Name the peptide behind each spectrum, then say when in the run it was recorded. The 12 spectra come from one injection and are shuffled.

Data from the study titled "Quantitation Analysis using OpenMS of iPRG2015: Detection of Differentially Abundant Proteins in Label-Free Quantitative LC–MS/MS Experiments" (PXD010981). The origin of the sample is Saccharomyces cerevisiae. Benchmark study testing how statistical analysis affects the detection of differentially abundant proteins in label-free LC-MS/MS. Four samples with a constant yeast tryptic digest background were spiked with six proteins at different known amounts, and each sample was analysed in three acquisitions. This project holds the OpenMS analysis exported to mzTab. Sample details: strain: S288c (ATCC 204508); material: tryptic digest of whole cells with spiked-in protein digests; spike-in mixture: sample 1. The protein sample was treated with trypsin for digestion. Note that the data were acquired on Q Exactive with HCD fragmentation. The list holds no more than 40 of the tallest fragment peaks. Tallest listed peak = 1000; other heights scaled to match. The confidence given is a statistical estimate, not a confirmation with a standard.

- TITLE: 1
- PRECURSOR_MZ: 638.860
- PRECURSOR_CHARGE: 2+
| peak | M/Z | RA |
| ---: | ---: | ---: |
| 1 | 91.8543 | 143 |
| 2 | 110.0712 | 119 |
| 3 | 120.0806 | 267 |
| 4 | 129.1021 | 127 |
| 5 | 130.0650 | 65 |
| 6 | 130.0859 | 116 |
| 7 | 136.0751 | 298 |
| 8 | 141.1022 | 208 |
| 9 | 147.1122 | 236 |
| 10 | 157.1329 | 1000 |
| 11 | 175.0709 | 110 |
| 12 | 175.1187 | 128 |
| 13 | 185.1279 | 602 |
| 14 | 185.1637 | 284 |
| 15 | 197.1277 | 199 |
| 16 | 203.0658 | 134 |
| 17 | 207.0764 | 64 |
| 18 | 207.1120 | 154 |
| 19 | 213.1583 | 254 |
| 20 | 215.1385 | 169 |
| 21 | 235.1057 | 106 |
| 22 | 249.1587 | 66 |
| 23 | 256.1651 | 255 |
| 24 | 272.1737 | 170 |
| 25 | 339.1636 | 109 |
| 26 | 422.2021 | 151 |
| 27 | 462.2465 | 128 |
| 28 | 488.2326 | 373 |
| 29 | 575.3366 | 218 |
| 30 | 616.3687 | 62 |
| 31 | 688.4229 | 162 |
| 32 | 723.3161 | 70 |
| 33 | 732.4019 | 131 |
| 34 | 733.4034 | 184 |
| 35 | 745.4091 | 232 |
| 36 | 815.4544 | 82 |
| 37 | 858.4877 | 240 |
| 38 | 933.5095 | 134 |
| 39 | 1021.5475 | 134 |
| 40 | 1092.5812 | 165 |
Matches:
#1 AIAYIEENLLK (0.99)
Ion assignments:
129.1021: y1-H2O
130.0859: y1-NH3
136.0751: Y immonium
147.1122: y1
157.1329: a2
185.1279: b2
207.1120: internal-AY-CO
235.1057: internal-AY
256.1651: b3
616.3687: y5
745.4091: y6
858.4877: y7
1021.5475: y8
1092.5812: y9
Recorded at 81.2 min

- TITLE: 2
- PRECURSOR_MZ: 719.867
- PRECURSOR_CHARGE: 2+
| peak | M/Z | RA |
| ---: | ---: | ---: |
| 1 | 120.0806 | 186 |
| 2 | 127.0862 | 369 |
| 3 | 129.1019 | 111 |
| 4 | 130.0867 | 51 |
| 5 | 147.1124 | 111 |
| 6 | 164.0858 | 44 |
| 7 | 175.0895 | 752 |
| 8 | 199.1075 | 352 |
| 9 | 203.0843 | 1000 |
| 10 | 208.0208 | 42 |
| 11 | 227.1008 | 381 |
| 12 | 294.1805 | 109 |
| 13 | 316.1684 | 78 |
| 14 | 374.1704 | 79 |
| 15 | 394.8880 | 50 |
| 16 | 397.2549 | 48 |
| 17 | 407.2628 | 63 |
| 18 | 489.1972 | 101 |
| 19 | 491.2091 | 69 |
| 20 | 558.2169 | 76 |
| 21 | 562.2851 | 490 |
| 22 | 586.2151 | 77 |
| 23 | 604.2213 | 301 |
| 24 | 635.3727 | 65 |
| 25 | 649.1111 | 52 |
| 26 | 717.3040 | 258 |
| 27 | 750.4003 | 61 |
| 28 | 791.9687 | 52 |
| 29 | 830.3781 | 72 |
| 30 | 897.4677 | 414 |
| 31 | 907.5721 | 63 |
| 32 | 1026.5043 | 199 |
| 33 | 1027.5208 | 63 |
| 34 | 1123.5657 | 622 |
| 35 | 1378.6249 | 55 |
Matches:
#1 AMIPEFDDIIFK (0.99)
Ion assignments:
120.0806: F immonium
129.1019: y1-H2O
130.0867: y1-NH3
147.1124: y1
175.0895: a2
199.1075: internal-PE-CO
203.0843: b2
227.1008: internal-PE
294.1805: y2
316.1684: b3
374.1704: internal-PEF
407.2628: y3
489.1972: internal-PEFD
491.2091: internal-FDDI
562.2851: y9(2+)
604.2213: internal-PEFDD
635.3727: y5
717.3040: internal-PEFDDI
750.4003: y6
897.4677: y7
1026.5043: y8
1123.5657: y9
Recorded at 105.7 min

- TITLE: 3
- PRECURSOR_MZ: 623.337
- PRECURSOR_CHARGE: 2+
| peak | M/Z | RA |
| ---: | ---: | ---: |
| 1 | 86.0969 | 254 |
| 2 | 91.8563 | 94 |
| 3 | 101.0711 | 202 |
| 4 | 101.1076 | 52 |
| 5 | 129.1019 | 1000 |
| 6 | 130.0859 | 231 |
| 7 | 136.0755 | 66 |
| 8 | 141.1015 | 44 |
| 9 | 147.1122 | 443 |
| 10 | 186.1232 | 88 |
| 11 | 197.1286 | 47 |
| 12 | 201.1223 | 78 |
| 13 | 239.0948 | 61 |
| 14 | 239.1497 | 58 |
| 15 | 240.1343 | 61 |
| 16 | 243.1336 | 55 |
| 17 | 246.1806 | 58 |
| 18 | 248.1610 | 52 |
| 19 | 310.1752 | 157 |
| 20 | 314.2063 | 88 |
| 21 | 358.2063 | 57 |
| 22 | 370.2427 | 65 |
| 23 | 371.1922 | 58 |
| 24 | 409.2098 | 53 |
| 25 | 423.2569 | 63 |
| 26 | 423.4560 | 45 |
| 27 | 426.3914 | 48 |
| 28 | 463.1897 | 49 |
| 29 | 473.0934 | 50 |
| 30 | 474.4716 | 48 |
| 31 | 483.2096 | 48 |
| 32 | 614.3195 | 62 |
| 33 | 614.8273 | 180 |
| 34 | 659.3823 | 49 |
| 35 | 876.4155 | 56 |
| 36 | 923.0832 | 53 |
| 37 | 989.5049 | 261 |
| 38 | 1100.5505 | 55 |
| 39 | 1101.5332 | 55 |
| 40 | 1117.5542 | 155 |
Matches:
#1 KQLEELEQTK (0.99)
Ion assignments:
86.0969: L/I immonium
101.0711: Q immonium
101.1076: a1
129.1019: y1-H2O
130.0859: y1-NH3
147.1122: y1
239.1497: b2-H2O
240.1343: b2-NH3
243.1336: internal-LE
248.1610: y2
358.2063: y3-H2O
370.2427: b3
371.1922: internal-QLE
614.3195: prec-H2O(2+)
614.8273: prec-NH3(2+)
876.4155: y7
989.5049: y8
1100.5505: y9-NH3
1117.5542: y9
Recorded at 31.6 min

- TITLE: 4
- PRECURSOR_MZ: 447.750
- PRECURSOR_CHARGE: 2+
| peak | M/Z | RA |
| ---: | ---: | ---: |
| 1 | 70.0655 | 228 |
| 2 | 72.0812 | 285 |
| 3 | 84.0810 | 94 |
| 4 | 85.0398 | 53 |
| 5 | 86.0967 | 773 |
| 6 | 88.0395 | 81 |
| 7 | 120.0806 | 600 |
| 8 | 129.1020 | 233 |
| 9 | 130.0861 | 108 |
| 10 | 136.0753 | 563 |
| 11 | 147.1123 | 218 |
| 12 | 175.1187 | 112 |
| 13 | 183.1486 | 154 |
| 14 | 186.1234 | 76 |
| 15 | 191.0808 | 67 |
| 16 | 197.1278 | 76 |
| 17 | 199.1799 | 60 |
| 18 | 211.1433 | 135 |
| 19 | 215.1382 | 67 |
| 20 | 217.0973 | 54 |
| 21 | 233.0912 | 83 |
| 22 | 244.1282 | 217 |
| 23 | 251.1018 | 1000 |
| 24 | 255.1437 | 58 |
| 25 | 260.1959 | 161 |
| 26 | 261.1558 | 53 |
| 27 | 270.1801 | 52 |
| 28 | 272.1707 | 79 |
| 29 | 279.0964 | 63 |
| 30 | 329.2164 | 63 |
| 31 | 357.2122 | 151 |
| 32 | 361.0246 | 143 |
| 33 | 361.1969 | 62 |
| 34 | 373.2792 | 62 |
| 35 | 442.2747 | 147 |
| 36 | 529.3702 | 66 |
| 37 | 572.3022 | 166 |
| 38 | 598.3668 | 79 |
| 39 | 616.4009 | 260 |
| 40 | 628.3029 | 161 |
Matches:
#1 DYSGVIIK (0.99)
Ion assignments:
72.0812: V immonium
84.0810: K-NH3 immonium
86.0967: L/I immonium
88.0395: a1
129.1020: y1-H2O
130.0861: y1-NH3
136.0753: Y immonium
147.1123: y1
244.1282: internal-SGV
251.1018: a2
260.1959: y2
270.1801: internal-GVI
279.0964: b2
357.2122: internal-SGVI
373.2792: y3
529.3702: y5
616.4009: y6
Recorded at 52.9 min

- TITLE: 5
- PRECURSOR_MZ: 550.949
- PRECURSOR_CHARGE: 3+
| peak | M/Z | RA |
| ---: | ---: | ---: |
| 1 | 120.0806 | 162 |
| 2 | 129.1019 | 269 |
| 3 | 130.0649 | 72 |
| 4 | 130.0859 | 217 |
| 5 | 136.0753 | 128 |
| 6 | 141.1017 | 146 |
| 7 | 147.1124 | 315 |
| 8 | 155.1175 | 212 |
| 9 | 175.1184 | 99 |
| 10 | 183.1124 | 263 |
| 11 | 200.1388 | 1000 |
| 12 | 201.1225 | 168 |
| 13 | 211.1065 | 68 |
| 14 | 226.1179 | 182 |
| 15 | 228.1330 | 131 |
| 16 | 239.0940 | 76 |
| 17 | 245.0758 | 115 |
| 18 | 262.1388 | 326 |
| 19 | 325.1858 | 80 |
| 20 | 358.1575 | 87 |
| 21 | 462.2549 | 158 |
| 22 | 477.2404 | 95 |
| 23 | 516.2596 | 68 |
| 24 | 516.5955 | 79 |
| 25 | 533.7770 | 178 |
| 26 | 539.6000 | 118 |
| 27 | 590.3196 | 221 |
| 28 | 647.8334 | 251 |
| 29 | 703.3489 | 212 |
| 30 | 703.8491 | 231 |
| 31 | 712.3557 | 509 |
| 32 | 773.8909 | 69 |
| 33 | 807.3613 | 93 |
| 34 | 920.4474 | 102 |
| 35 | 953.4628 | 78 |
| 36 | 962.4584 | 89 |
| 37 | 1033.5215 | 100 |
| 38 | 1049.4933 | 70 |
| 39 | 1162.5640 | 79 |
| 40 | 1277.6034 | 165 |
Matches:
#1 NIEDLLYRGDSLDK (0.99)
Ion assignments:
129.1019: y1-H2O
130.0859: y1-NH3
136.0753: Y immonium
147.1124: y1
183.1124: internal-SL-H2O
200.1388: a2
201.1225: internal-SL
211.1065: b2-NH3
228.1330: b2
245.0758: internal-ED
262.1388: y2
358.1575: internal-IED
462.2549: y4
477.2404: y8(2+)
533.7770: y9(2+)
590.3196: y10(2+)
647.8334: y11(2+)
703.3489: y12-H2O(2+)
703.8491: y12-NH3(2+)
712.3557: y12(2+)
953.4628: y8
Recorded at 76.2 min

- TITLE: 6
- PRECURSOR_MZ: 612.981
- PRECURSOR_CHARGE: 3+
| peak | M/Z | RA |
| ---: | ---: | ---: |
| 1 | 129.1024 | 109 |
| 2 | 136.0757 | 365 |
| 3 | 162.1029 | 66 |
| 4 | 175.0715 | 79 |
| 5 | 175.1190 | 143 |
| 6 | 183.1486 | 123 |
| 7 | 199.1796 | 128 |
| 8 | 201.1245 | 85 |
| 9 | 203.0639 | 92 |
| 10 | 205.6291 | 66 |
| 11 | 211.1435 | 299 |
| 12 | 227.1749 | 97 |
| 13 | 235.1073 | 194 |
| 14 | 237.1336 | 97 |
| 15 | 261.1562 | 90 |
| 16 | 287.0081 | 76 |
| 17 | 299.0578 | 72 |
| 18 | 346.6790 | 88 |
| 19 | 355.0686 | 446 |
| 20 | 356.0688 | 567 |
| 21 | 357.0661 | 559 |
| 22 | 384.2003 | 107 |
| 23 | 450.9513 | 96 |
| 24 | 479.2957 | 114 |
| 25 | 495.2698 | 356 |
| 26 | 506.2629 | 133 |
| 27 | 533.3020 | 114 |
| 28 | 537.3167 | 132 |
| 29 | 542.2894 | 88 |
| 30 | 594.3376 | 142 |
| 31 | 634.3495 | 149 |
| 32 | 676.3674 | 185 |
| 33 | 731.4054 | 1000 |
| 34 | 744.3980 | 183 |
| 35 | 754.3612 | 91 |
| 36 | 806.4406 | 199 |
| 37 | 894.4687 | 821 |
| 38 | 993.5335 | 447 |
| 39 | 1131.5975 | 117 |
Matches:
#1 DSFPIFHVYPTSSLAR (0.99)
Ion assignments:
136.0757: Y immonium
175.0715: a2
175.1190: y1
183.1486: internal-PI-CO
201.1245: internal-SL
203.0639: b2
211.1435: internal-PI
235.1073: internal-SF
237.1336: internal-HV
384.2003: internal-FHV
495.2698: internal-PIFH
533.3020: y5
594.3376: internal-PIFHV
634.3495: y6
731.4054: y7
744.3980: y13(2+)
894.4687: y8
993.5335: y9
Recorded at 89.8 min

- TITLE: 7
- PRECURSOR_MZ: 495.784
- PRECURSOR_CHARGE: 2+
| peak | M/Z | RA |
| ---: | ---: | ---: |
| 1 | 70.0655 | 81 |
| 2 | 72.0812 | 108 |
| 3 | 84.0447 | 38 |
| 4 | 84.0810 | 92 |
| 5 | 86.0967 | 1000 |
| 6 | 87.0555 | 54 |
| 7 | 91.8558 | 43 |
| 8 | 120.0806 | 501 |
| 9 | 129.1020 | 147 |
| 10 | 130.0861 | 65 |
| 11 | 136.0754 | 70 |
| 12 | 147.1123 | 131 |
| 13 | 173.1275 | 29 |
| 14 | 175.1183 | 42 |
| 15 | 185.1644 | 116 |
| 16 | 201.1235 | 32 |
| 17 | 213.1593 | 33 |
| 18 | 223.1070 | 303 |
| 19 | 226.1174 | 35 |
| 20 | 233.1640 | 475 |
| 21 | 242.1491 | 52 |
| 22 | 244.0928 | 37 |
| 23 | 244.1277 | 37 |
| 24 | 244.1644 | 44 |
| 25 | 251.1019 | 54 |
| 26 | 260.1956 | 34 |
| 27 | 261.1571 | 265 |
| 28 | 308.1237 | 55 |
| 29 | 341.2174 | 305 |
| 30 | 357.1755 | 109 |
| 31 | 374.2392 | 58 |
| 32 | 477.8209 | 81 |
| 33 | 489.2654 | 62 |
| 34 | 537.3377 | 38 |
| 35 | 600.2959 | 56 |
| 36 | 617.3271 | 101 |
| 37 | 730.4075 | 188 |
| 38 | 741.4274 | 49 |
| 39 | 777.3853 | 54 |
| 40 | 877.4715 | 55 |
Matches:
#1 LFIQDINK (0.99)
Ion assignments:
84.0447: Q-NH3 immonium
84.0810: K-NH3 immonium
86.0967: L/I immonium
87.0555: N immonium
120.0806: F immonium
129.1020: y1-H2O
130.0861: y1-NH3
147.1123: y1
233.1640: a2
242.1491: internal-IQ
244.0928: internal-QD
244.1277: y2-NH3
261.1571: b2
357.1755: internal-IQD
374.2392: b3
489.2654: y4
600.2959: b5-NH3
617.3271: b5
730.4075: b6
877.4715: y7
Recorded at 62.3 min

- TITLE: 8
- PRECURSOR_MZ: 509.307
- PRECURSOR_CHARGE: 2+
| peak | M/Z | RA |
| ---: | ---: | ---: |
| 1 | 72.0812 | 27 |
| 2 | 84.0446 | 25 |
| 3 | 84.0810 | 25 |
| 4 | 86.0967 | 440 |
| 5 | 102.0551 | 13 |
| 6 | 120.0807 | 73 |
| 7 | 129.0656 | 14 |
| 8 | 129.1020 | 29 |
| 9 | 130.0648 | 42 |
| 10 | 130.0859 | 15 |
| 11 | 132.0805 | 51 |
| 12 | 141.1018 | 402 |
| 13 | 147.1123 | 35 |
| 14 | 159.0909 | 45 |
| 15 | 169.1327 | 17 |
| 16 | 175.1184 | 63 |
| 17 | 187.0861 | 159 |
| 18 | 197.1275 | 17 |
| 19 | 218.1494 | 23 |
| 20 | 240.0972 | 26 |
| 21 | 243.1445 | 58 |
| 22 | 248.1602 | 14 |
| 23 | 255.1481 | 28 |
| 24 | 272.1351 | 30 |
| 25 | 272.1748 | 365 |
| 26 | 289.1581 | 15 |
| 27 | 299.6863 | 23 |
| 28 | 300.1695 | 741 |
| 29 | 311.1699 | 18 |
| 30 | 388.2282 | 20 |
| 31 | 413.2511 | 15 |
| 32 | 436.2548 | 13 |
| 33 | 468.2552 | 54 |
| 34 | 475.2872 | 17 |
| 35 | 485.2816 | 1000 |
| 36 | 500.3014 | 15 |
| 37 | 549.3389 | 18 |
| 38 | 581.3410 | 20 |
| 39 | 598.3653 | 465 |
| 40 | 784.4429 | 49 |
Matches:
#1 QQVLLFAAK (0.98)
Ion assignments:
72.0812: V immonium
84.0446: Q-NH3 immonium
84.0810: K-NH3 immonium
86.0967: L/I immonium
120.0807: F immonium
129.1020: y1-H2O
130.0859: y1-NH3
147.1123: y1
218.1494: y2
240.0972: b2-NH3
436.2548: y4
500.3014: prec-H2O(2+)
549.3389: y5
Recorded at 68.5 min

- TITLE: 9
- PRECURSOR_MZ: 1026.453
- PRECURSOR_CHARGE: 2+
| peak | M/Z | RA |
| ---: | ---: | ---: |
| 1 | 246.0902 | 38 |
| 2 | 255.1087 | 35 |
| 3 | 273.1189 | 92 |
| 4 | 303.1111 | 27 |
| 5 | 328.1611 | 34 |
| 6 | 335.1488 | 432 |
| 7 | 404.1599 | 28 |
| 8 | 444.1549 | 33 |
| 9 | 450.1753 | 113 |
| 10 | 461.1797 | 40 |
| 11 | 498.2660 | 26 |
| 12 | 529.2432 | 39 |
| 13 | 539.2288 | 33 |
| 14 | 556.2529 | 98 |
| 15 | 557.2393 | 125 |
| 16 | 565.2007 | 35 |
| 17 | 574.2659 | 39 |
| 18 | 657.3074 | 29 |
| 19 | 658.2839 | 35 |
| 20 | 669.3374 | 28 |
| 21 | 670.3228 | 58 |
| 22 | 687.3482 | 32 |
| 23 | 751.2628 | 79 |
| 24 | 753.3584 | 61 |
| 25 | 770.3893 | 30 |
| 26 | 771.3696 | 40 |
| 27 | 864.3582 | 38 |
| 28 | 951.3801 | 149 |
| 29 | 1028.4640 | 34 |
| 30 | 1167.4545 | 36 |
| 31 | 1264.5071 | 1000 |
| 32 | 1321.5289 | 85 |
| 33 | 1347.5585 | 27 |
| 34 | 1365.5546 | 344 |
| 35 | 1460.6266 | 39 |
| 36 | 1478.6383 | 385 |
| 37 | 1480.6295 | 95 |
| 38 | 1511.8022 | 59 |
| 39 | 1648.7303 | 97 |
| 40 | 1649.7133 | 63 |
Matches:
#1 GTNMGILTPSESLGEDDC(+57.02)R (0.99)
Ion assignments:
246.0902: internal-NM
255.1087: b3-H2O
273.1189: b3
303.1111: internal-NMG
335.1488: y2
404.1599: b4
444.1549: b5-NH3
450.1753: y3
461.1797: b5
556.2529: b6-H2O
557.2393: b6-NH3
565.2007: y4
574.2659: b6
669.3374: b7-H2O
670.3228: b7-NH3
687.3482: b7
751.2628: y6
770.3893: b8-H2O
771.3696: b8-NH3
951.3801: y8
1167.4545: y10
1264.5071: y11
1365.5546: y12
1460.6266: y13-H2O
1478.6383: y13
1648.7303: y15
Recorded at 71.8 min

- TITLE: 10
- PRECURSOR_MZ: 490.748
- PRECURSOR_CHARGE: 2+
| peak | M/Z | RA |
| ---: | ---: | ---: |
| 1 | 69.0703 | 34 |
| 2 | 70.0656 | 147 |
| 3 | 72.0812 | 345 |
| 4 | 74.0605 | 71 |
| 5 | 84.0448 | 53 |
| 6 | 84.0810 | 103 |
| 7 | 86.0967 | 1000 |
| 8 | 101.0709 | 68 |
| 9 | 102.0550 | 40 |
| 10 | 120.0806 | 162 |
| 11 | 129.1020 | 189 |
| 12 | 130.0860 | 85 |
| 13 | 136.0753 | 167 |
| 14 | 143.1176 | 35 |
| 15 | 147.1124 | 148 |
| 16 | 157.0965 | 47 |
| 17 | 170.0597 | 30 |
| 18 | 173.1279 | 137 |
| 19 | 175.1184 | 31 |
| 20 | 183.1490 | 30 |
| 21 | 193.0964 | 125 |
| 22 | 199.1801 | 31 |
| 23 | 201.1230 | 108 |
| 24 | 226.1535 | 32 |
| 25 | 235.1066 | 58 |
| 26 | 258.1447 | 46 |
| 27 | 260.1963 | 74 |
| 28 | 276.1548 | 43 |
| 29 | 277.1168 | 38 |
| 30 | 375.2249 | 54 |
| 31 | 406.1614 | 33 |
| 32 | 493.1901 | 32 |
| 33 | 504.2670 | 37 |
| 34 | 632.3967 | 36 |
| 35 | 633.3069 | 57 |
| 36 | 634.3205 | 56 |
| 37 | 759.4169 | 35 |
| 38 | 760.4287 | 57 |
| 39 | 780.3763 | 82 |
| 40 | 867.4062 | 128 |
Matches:
#1 ISFEEVEK (0.99)
Ion assignments:
72.0812: V immonium
84.0448: E-H2O immonium
84.0810: K-NH3 immonium
86.0967: L/I immonium
102.0550: E immonium
120.0806: F immonium
129.1020: y1-H2O
130.0860: y1-NH3
147.1124: y1
173.1279: a2
201.1230: b2
235.1066: internal-SF
258.1447: y2-H2O
276.1548: y2
277.1168: internal-FE
375.2249: y3
406.1614: internal-FEE
493.1901: internal-SFEE
504.2670: y4
633.3069: y5
780.3763: y6
867.4062: y7
Recorded at 53.5 min

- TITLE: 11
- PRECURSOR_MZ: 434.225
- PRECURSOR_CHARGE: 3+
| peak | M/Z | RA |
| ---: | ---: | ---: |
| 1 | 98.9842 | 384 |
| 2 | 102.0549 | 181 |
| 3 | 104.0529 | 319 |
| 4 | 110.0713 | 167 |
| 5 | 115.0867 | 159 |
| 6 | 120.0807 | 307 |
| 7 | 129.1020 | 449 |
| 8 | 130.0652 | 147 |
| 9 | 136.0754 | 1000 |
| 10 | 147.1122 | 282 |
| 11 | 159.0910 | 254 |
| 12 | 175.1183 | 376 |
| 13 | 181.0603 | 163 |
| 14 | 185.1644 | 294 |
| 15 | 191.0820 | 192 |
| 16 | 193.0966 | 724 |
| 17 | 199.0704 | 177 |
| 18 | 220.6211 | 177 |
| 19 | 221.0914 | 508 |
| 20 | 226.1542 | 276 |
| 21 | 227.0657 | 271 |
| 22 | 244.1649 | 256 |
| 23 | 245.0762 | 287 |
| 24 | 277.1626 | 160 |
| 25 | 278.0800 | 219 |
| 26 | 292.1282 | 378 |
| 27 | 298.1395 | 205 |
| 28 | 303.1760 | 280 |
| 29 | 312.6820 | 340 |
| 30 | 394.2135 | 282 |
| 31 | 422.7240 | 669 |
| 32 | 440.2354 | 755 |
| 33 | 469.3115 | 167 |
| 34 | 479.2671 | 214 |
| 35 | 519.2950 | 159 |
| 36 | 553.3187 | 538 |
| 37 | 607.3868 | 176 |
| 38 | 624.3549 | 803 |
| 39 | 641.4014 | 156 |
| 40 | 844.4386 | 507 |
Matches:
#1 EDVIGYALHQR (0.99)
Ion assignments:
102.0549: a1
110.0713: H immonium
136.0754: Y immonium
175.1183: y1
193.0966: internal-GY-CO
220.6211: y3(2+)
221.0914: internal-GY
227.0657: b2-H2O
245.0762: b2
277.1626: y4(2+)
292.1282: internal-GYA
303.1760: y2
312.6820: y5(2+)
394.2135: y6(2+)
422.7240: y7(2+)
440.2354: y3
479.2671: y8(2+)
553.3187: y4
624.3549: y5
844.4386: y7
Recorded at 61.9 min

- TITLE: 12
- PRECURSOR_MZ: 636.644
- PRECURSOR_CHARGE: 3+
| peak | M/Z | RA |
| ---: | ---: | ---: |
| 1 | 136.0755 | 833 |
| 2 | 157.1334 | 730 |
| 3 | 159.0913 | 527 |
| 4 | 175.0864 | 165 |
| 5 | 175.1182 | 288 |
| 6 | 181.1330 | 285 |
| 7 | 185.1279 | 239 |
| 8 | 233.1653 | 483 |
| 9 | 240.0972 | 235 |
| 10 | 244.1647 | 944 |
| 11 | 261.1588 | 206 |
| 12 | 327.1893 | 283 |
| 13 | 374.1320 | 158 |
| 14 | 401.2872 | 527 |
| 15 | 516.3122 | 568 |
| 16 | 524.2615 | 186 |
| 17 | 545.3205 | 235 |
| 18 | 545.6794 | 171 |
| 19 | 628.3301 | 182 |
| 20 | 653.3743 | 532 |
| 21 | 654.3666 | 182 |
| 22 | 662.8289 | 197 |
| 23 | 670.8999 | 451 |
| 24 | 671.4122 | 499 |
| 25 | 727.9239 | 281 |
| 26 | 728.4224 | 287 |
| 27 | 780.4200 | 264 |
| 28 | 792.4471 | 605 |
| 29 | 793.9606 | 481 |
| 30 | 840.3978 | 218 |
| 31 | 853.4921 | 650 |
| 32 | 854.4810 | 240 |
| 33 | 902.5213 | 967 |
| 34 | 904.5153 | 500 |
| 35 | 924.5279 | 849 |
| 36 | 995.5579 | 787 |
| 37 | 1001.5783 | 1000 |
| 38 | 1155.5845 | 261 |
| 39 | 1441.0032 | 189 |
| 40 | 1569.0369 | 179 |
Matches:
#1 QQYFWC(+57.02)AASLHDILR (0.99)
Ion assignments:
136.0755: Y immonium
159.0913: W immonium
175.1182: y1
240.0972: b2-NH3
327.1893: y5(2+)
401.2872: y3
516.3122: y4
653.3743: y5
662.8289: y11-NH3(2+)
853.4921: y7
924.5279: y8
995.5579: y9
1155.5845: y10
Recorded at 94.9 min